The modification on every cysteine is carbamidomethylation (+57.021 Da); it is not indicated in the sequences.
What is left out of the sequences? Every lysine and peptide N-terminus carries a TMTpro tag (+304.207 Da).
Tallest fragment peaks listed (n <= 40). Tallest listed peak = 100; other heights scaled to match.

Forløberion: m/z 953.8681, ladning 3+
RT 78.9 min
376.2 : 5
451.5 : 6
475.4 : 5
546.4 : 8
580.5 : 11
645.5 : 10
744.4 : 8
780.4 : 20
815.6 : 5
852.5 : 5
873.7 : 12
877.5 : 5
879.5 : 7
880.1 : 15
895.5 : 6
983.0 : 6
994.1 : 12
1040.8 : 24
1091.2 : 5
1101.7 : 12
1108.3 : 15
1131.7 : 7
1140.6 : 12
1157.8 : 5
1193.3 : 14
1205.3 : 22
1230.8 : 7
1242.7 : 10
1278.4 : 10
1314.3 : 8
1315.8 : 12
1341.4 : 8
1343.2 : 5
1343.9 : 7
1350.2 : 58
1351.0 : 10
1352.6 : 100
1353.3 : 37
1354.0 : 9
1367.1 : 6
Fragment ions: 376.2 is b(1); 451.5 is y(1); 475.4 is b(2); 546.4 is b(3); 580.5 is y(2); 645.5 is b(4); 744.4 is y(7)²⁺; 780.4 is y(4) or y(8)²⁺; 815.6 is y(9)²⁺; 873.7 is b(6); 877.5 is y(5)-H2O; 880.1 is y(10)²⁺; 895.5 is y(5); 983.0 is b(13)²⁺; 994.1 is y(12)²⁺; 1040.8 is b(14)²⁺; 1091.2 is b(15)²⁺; 1101.7 is b(8); 1108.3 is y(14)²⁺; 1131.7 is b(16)-H2O²⁺; 1140.6 is b(16)²⁺; 1157.8 is y(15)²⁺; 1193.3 is y(16)²⁺; 1205.3 is b(17)²⁺; 1230.8 is b(9); 1242.7 is y(17)²⁺
Hits:
1. AVAVLDLDEAACKDTVEK (0.99)
Monoisotopic mass: 2858.5881 Da
Bonds covered: 13 of 17
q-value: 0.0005
Protein match: Beta-ketoacyl-ACP reductase (DEJ46_33805, A0A5P2AZ28)
Stretches of unproven order: L5-D6, L7-D8, C12-K13

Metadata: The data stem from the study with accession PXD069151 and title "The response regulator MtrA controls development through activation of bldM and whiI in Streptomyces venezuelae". The sample was taken from Streptomyces venezuelae. Conditions of this sample: strain: NRRL B-65442; material: mycelium from agar colonies; time: 5 days; mixed channels: wild type and mtrA deletion, each on MYM agar and R2YE agar; genome: NZ_CP018074.1. Proteins were proteolysed with trypsin. Fragmentation: CID; instrument: Orbitrap Eclipse. The fragment scans are low resolution (about ±0.5 m/z).